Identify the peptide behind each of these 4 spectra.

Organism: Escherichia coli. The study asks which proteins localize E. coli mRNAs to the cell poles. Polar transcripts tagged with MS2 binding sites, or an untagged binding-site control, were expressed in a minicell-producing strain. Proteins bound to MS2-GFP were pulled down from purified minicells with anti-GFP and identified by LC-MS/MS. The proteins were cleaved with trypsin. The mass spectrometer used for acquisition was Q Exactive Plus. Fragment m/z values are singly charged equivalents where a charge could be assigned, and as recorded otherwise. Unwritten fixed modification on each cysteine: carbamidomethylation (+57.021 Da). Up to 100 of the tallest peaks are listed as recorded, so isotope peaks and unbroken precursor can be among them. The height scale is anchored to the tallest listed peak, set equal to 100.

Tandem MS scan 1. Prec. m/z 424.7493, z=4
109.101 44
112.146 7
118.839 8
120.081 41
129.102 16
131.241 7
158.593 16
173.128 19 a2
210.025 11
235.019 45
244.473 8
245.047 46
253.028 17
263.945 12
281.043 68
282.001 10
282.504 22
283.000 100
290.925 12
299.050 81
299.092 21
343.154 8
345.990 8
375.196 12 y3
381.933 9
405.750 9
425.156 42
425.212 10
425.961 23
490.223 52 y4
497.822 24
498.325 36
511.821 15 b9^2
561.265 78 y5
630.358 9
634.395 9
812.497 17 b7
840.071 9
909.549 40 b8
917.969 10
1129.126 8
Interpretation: SIKDRLVPIIADEAR
Est. probability: 90%
PTMs: none
Elemental formula: C74H130N22O23
Bonds covered: 6 of 14
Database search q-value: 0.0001
Protein: Pyruvate dehydrogenase E1 component (aceE, P0AFG9)
Neutral mass: 1694.968 Da

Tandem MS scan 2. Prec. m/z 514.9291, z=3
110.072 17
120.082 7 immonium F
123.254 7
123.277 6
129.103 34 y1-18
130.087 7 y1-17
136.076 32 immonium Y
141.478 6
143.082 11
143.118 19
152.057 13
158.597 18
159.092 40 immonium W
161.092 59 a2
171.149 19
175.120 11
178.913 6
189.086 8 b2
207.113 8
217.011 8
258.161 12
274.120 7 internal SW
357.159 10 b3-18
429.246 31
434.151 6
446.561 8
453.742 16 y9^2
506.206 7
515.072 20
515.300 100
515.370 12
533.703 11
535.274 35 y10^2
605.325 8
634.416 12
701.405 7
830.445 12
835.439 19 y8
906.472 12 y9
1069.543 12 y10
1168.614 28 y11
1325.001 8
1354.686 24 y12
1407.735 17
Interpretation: TSWVYAGKGNNFAK
Est. probability: 90%
PTMs: none
Elemental formula: C71H103N19O20
Bonds covered: 5 of 13
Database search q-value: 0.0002
Protein: dTDP-4-dehydrorhamnose reductase (rfbD, P37760)
Neutral mass: 1541.765 Da

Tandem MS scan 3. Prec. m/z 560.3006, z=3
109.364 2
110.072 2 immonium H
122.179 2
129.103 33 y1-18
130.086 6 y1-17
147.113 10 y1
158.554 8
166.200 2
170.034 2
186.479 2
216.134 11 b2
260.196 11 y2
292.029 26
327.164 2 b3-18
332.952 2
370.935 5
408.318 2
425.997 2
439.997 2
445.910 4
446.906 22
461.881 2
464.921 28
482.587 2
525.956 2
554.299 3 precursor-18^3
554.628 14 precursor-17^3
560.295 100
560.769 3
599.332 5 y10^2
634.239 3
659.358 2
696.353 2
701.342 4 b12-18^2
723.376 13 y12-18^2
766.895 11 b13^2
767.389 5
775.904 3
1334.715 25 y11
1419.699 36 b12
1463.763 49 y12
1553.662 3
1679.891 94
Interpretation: SKEHTTEHLRAELK
Est. probability: 90%
PTMs: none
Elemental formula: C71H119N23O24
Bonds covered: 5 of 13
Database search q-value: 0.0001
Protein: Uncharacterized protein YqjD (yqjD, P64583)
Neutral mass: 1677.880 Da

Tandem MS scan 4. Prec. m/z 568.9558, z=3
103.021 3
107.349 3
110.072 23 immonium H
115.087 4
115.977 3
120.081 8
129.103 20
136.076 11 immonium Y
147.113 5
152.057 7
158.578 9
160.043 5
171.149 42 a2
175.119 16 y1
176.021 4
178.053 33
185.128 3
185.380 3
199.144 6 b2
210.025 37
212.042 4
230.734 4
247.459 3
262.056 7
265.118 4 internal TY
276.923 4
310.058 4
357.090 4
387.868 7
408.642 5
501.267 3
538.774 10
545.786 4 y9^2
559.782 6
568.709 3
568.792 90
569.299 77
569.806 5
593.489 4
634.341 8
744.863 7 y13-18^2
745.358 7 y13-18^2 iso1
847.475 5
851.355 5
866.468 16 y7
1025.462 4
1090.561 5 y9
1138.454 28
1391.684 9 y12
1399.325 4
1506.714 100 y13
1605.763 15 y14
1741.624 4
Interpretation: VVDTAESHSLNLTYR
Est. probability: 90%
PTMs: none
Elemental formula: C73H117N21O26
Bonds covered: 6 of 14
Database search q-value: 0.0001
Protein: Endoribonuclease YbeY (ybeY, Q8XBK1)
Neutral mass: 1703.846 Da